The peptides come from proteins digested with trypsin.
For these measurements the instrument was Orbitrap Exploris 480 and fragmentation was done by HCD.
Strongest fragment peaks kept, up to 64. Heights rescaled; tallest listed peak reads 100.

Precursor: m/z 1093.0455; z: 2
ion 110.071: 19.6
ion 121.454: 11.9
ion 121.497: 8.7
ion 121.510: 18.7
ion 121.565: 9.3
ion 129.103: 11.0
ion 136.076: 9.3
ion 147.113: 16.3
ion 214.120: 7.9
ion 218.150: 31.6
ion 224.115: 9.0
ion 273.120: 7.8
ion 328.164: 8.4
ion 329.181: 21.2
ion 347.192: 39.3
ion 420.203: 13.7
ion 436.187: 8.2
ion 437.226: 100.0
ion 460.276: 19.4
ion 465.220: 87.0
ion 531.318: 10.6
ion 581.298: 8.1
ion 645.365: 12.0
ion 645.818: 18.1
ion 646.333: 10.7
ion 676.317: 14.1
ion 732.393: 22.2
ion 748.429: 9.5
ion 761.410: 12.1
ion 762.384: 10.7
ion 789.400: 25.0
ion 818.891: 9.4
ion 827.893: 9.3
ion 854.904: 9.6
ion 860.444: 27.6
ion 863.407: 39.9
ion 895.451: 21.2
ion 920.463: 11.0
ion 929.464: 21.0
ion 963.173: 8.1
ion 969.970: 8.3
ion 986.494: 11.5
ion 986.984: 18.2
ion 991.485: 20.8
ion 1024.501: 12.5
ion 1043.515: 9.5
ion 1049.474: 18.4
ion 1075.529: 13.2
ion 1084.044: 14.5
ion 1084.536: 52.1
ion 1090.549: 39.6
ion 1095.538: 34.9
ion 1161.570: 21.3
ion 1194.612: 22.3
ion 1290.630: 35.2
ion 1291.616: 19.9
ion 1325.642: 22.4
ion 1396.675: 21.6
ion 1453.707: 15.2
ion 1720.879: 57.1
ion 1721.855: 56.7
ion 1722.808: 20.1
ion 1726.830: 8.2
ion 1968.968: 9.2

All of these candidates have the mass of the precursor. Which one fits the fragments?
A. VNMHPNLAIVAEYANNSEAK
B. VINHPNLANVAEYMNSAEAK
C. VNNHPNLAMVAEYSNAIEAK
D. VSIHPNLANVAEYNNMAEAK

VNNHPNLAMVAEYSNAIEAK, listed as C.

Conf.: 99%
Fragment annotation: 110.071 -> immonium H; 129.103 -> y1-H2O; 136.076 -> immonium Y; 147.113 -> y1; 214.120 -> b2; 218.150 -> y2; 273.120 -> int. SNA; 328.164 -> b3; 329.181 -> y3-H2O; 347.192 -> y3; 436.187 -> int. YSNA; 437.226 -> a4; 460.276 -> y4; 465.220 -> b4; 531.318 -> y5; 581.298 -> b11^2+; 645.365 -> y6; 645.818 -> b12^2+; 676.317 -> b6; 732.393 -> y7; 761.410 -> a7; 789.400 -> b7; 818.891 -> b15-H2O^2+; 827.893 -> b15^2+; 854.904 -> b16-NH3^2+; 860.444 -> b8; 863.407 -> b16^2+; 895.451 -> y8; 920.463 -> y17-H2O^2+; 929.464 -> y17^2+; 986.494 -> y18^2+; 991.485 -> b9; 1024.501 -> y9; 1043.515 -> y19^2+; 1084.044 -> precursor-H2O^2+; 1084.536 -> precursor-NH3^2+; 1090.549 -> b10; 1095.538 -> y10; 1161.570 -> b11; 1194.612 -> y11; 1290.630 -> b12; 1325.642 -> y12; 1396.675 -> y13; 1453.707 -> b13; 1720.879 -> y16